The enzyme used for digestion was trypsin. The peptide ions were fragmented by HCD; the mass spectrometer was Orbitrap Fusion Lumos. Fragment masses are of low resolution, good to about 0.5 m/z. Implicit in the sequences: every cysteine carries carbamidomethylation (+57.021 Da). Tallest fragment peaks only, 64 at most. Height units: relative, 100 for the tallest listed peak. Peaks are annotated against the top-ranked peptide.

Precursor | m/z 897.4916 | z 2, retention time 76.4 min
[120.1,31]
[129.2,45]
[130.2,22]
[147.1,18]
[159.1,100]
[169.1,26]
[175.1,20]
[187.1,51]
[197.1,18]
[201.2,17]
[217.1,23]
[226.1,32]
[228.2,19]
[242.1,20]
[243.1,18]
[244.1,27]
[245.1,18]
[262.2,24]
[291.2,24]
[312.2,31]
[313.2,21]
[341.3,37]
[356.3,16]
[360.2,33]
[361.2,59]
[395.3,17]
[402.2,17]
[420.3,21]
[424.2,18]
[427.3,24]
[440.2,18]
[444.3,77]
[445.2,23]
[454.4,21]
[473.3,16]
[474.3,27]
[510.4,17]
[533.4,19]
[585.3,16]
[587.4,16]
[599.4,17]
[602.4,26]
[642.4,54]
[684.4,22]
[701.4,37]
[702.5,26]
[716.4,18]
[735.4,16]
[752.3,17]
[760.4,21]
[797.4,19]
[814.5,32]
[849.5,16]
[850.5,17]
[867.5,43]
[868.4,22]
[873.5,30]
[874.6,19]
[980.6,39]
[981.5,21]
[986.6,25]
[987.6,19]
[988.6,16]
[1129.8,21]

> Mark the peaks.
y4 (444.3), y6 +PT (642.4), y8 +PQ (867.5), y9 +L (980.6), b2 +NF (262.2), b3 +V (361.2), b4 +I (474.3), b5 +Q (602.4), b6 +V (701.4), b7 +I (814.5), y8-H2O (849.5), b2-H2O (244.1), b5-NH3 (585.3), b6-NH3 (684.4), b7-NH3 (797.4), F immonium (120.1), y4 M+1 (445.2), y8 M+1 (868.4), y9 M+1 (981.5)

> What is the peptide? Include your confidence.
* NFVIQVILPQPTPVDN: 99%

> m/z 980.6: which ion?
Peak at m/z 980.6, assigned y9: the last 9 residues (LPQPTPVDN), charge 1+.

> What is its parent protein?
Ubiquitin-like domain-containing protein (A0A913XP77), residues 218 to 233.